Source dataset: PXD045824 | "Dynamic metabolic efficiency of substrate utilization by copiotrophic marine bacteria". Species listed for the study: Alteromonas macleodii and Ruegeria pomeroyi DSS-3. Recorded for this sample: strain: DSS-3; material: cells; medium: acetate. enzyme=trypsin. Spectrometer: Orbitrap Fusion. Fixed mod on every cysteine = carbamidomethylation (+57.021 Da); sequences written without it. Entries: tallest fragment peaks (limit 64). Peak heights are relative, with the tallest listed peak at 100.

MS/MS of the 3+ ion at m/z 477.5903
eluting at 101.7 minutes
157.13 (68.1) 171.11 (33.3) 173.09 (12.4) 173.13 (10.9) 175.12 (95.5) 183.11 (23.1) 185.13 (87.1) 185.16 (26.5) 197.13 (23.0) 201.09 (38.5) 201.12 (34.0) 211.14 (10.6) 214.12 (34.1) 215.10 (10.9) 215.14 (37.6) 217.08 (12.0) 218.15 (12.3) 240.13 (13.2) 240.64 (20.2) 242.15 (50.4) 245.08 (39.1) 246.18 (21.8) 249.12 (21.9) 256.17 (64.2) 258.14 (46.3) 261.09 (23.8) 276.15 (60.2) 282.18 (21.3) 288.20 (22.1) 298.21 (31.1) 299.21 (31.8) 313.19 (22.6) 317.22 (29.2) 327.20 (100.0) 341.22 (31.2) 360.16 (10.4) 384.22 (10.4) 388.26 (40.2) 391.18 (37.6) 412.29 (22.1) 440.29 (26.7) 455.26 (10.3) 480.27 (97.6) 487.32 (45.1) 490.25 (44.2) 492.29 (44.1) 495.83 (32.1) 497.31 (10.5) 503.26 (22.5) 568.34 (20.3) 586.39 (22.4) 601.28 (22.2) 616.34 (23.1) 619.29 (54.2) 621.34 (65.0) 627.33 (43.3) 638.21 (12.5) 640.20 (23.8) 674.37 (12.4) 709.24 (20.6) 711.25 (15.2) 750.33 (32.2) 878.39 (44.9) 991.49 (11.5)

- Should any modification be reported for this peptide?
  No, there is none to report.

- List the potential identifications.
  IAAAILGAMEVDEK, probability 0.99

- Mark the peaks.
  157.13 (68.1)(a2) 171.11 (33.3)(?) 173.09 (12.4)(?) 173.13 (10.9)(?) 175.12 (95.5)(?) 183.11 (23.1)(?) 185.13 (87.1)(b2) 185.16 (26.5)(?) 197.13 (23.0)(?) 201.09 (38.5)(?) 201.12 (34.0)(?) 211.14 (10.6)(?) 214.12 (34.1)(int(AAA)) 215.10 (10.9)(?) 215.14 (37.6)(?) 217.08 (12.0)(?) 218.15 (12.3)(?) 240.13 (13.2)(?) 240.64 (20.2)(?) 242.15 (50.4)(int(LGA)) 245.08 (39.1)(?) 246.18 (21.8)(?) 249.12 (21.9)(?) 256.17 (64.2)(b3) 258.14 (46.3)(y2-H2O) 261.09 (23.8)(?) 276.15 (60.2)(y2) 282.18 (21.3)(?) 288.20 (22.1)(?) 298.21 (31.1)(?) 299.21 (31.8)(a4) 313.19 (22.6)(?) 317.22 (29.2)(?) 327.20 (100.0)(b4) 341.22 (31.2)(?) 360.16 (10.4)(int(MEV)) 384.22 (10.4)(?) 388.26 (40.2)(?) 391.18 (37.6)(y3) 412.29 (22.1)(a5) 440.29 (26.7)(b5) 455.26 (10.3)(?) 480.27 (97.6)(?) 487.32 (45.1)(?) 490.25 (44.2)(y4) 492.29 (44.1)(?) 495.83 (32.1)(?) 497.31 (10.5)(?) 503.26 (22.5)(?) 568.34 (20.3)(?) 586.39 (22.4)(?) 601.28 (22.2)(y5-H2O) 616.34 (23.1)(?) 619.29 (54.2)(y5) 621.34 (65.0)(?) 627.33 (43.3)(?) 638.21 (12.5)(?) 640.20 (23.8)(?) 674.37 (12.4)(?) 709.24 (20.6)(?) 711.25 (15.2)(?) 750.33 (32.2)(y6) 878.39 (44.9)(y8) 991.49 (11.5)(?)
Probably mixed in: LALVTTDEVVAAVK [z=3] - y2 = 246.18, b3 = 298.21, y3 = 317.22, y4 = 388.26, y5 = 487.32, y6 = 586.39